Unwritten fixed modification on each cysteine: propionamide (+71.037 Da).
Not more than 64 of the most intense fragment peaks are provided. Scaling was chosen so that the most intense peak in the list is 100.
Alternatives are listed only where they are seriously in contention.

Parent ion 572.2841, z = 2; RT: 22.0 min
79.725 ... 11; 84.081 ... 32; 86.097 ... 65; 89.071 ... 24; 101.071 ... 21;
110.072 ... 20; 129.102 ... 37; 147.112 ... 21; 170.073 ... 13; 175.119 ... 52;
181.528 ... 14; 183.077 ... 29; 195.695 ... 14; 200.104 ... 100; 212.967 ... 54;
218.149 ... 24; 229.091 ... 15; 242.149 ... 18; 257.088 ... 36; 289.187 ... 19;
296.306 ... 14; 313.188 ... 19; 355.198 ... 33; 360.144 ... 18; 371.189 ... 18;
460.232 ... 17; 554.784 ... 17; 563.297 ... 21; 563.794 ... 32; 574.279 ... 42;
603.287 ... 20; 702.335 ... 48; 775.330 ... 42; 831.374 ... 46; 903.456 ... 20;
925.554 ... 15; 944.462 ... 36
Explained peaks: 175.119: y(1), 460.232: y(4), 574.279: y(6), 702.335: y(7), 831.374: y(8), 944.462: y(9), 200.104: b(2), 313.188: b(3), 183.077: b(2)-NH3, 242.149: int QL, 86.097: L/I immonium, 101.071: Q immonium
Putative peptide: AQLEQGGPGMR, confident, 99%
Mods: none | Mass error: +3.0 ppm | Cleavages seen: 6 of 10 | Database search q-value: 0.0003 | From protein: Coiled-coil and C2 domain-containing protein 1A (CC2D1A, A0AAA9S628) | Protein positions: 922-932 | Measured neutral mass: 1142.554 Da | Residues the ladder does not order: A1-Q2, P8-M10

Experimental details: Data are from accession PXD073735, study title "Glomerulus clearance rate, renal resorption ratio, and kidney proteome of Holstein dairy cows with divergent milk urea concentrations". Organism(s): Bos taurus. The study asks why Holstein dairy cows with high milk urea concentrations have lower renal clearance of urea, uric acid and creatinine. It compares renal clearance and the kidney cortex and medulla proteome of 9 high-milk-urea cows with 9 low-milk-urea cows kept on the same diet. Experimental condition: strain: German Holstein; material: kidney cortex and medulla; medium: total mixed ration, 15% crude protein. Cleaved with trypsin. Instrument = Q Exactive HF.